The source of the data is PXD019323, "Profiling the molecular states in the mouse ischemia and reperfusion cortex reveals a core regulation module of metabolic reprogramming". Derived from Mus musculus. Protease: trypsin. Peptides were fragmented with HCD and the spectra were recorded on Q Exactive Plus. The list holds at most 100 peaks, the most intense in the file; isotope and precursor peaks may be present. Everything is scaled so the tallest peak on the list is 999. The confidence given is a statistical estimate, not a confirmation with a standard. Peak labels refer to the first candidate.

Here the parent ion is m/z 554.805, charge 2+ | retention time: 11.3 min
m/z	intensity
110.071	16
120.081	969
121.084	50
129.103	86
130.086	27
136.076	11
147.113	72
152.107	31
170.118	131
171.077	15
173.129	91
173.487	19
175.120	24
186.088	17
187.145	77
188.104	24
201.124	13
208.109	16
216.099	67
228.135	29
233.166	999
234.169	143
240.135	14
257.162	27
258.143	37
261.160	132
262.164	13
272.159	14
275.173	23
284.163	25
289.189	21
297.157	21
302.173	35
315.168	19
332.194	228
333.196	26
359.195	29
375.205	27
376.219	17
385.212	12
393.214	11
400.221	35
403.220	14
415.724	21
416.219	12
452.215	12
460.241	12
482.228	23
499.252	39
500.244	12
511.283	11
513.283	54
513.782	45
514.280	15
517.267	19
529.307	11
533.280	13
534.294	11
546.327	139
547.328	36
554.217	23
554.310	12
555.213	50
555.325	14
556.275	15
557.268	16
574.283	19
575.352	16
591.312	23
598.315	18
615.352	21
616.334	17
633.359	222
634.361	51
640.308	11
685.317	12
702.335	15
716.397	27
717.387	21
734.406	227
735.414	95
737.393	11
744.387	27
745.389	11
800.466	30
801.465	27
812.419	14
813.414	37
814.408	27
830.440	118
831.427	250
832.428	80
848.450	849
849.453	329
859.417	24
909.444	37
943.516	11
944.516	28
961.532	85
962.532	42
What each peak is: 147.113 is y1 | 275.173 is y2 | 332.194 is y3 | 546.327 is y4 | 633.359 is y5 | 734.406 is y6 | 848.450 is y7 | 961.532 is y8 | 261.160 is b2 | 375.205 is b3 | 129.103 is y1-H2O | 130.086 is y1-NH3 | 257.162 is y2-H2O | 258.143 is y2-NH3 | 315.168 is y3-NH3 | 615.352 is y5-H2O | 616.334 is y5-NH3 | 716.397 is y6-H2O | 717.387 is y6-NH3 | 359.195 is y6-NH3^2+ | 830.440 is y7-H2O | 831.427 is y7-NH3 | 415.724 is y7-H2O^2+ | 416.219 is y7-NH3^2+ | 943.516 is y8-H2O | 944.516 is y8-NH3 | 233.166 is a2 | 186.088 is internal GQ | 188.104 is internal NT-CO | 216.099 is internal NT | 228.135 is internal IN | 272.159 is internal K[+86.0368]G | 284.163 is internal SK[+86.0368]-H2O | 302.173 is internal SK[+86.0368] | 385.212 is internal TSK[+86.0368]-H2O | 400.221 is internal K[+86.0368]GQ | 403.220 is internal TSK[+86.0368] | 460.241 is internal TSK[+86.0368]G | 517.267 is internal NTSK[+86.0368] | 120.081 is imm(F) | 121.084 is imm(F) isotope | 234.169 is a2 isotope | 262.164 is b2 isotope | 333.196 is y3 isotope | 547.328 is y4 isotope | 634.361 is y5 isotope | 735.414 is y6 isotope | 832.428 is y7-NH3 isotope | 849.453 is y7 isotope | 962.532 is y8 isotope
Interpretation: FINTSK[+86.0368]GQK
ID confidence: 90%
PTMs: hydroxyisobutyrylation on K6
Theoretical neutral mass: 1107.5924 Da
Bonds covered: 8 of 8
Protein: 60 kDa heat shock protein, mitochondrial (Hspd1, P63038)
Residues: 228-236
Neutral mass: 1107.595 Da
Stretches of unproven order: none